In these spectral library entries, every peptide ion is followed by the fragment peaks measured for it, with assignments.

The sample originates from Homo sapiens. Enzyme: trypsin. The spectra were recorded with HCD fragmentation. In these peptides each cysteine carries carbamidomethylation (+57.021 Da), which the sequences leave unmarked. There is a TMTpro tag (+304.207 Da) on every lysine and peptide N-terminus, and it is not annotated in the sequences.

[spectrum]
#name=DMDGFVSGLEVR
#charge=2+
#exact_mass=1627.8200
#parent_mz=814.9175
# mass  norm. int.  assignment
112.09  2.45  immonium R-NH3
116.07  3.28
120.08  9.31  immonium F
142.10  2.43
143.12  1.96  GL-CO internal
158.09  6.96  y1-NH3+
163.75  1.97
171.11  1.90  GL internal
175.12  36.18  y1+
230.17  5.93
233.18  1.86
257.16  7.64  y2-NH3+
258.14  2.30  SGL internal
274.19  41.06  y2+
305.22  3.01  intact tag
368.19  2.20
387.19  4.36  SGLE internal
403.23  2.17  y3+
420.24  17.49  b1+
435.70  1.98
486.25  2.58
551.28  2.58  b2+
573.33  6.84  y5+
605.40  2.77
643.34  1.84  y6-NH3+
660.37  8.60  y6+
666.31  17.50  b3+
723.33  13.07  b4+
759.43  4.76  y7+
805.91  3.75  prec-H2O++
842.40  7.99  a5+
870.40  23.58  b5+
906.50  3.00  y8+
945.52  3.48  y9-H2O+
946.50  3.34  y9-NH3+
963.52  100.00  y9+
969.47  8.84  b6+
1056.50  4.44  b7+
1061.53  2.97  y10-NH3+
1078.55  6.41  y10+
1095.50  1.85  b8-H2O+
1113.52  9.12  b8+
1209.59  43.75  y11+
1226.60  2.69  b9+
1307.59  2.43
1324.62  4.76
1355.65  5.18  b10+
1381.64  1.97
1396.65  2.50
1399.66  4.51
1449.67  3.17
1450.67  9.33
1453.68  5.65
1454.68  9.53
1456.69  10.71
1466.69  9.45
1467.69  29.69
1468.69  34.81
1471.70  32.71
1472.70  40.72
1473.71  47.09
1499.70  2.34
1500.70  2.80
1501.70  2.90
Confidence: 99%

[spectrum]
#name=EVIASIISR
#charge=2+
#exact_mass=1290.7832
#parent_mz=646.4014
# mass  norm. int.  assignment
110.07  2.86
112.09  4.87  immonium R-NH3
116.07  2.18
125.63  3.61
125.74  4.33
125.85  2.57
158.09  6.60  y1-NH3+
173.13  1.62
175.12  27.28  y1+
201.12  3.17
202.12  1.61
227.75  1.76
230.17  3.99
232.18  1.72
233.18  2.99
245.12  8.80  y2-NH3+
254.15  3.63  IAS-H2O internal
262.15  4.05  y2+
272.16  2.56  IAS internal
305.21  4.33  intact tag
323.71  2.79
358.21  4.09  y3-NH3+
359.23  2.69
375.23  4.45  y3+
385.24  2.44  IASI internal
393.74  3.61
402.74  1.60
406.26  3.50  a1+
434.26  16.36  b1+
488.32  2.46  y4+
505.33  2.95  a2+
533.33  16.84  b2+
575.35  4.75  y5+
637.39  5.48  prec-H2O++
717.45  9.73  b4+
759.47  6.24  y7+
776.49  1.76  a5+
786.47  14.12  b5-H2O+
804.48  20.67  b5+
840.53  1.64  y8-H2O+
858.54  21.58  y8+
889.57  1.86  a6+
899.55  8.82  b6-H2O+
917.57  6.91  b6+
987.59  4.04
1030.65  2.06  b7+
1041.60  2.07
1058.62  1.65
1059.62  6.05
1062.62  7.60
1101.64  1.99
1112.64  7.82
1113.63  15.66
1117.65  6.51
1119.65  8.32
1129.66  26.51
1130.65  81.57
1131.65  100.00
1134.66  41.27
1136.67  47.08
1158.65  3.91
1159.65  5.39
1160.65  5.82
1162.66  3.57
Confidence: 99%